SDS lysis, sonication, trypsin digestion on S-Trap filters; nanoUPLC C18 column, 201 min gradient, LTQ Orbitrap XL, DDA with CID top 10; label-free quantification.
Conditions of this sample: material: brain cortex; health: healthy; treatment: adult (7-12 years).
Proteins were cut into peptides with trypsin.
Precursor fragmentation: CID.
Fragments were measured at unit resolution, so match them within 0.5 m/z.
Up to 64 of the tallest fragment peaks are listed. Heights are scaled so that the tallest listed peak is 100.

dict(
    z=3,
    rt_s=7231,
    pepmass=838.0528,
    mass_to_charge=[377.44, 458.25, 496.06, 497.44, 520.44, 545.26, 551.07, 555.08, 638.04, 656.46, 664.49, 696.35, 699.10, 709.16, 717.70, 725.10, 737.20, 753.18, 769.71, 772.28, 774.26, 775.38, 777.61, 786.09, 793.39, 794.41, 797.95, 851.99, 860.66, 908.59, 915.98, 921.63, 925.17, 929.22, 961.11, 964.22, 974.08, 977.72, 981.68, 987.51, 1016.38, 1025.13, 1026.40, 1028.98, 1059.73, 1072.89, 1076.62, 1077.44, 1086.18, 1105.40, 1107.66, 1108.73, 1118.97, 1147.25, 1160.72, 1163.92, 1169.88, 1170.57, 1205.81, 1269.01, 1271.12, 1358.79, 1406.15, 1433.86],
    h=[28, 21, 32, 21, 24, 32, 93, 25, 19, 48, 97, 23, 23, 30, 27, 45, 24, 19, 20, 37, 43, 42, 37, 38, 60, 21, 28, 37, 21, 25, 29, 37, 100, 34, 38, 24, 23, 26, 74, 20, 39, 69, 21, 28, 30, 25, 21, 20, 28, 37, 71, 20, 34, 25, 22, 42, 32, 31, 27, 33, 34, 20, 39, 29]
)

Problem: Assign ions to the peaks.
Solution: 664.49 y5, 793.39 y6, 921.63 y7, 1107.66 y8, 929.22 y14++, 458.25 b4, 656.46 b6, 769.71 b7, 860.66 b14++, 925.17 b15++, 981.68 b16++, 1025.13 b17++, 1105.40 b18++, 1169.88 b19++, 1076.62 y17-H2O++, 915.98 b15-H2O++, 1160.72 b19-H2O++, 794.41 y6 isotope, 1108.73 y8 isotope

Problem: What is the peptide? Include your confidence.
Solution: GREDVVLEQDTYWQELSC[Carbamidomethyl]ER
Reliability: 99%

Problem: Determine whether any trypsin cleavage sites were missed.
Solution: 1 missed: after R2.

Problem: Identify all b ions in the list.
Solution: b4, b6, b7, b14, b15, b16, b17, b18 and b19.

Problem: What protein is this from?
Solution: Microtubule associated protein 1A (MAP1A, A0A3Q1M9Z4), residues 2008 to 2027.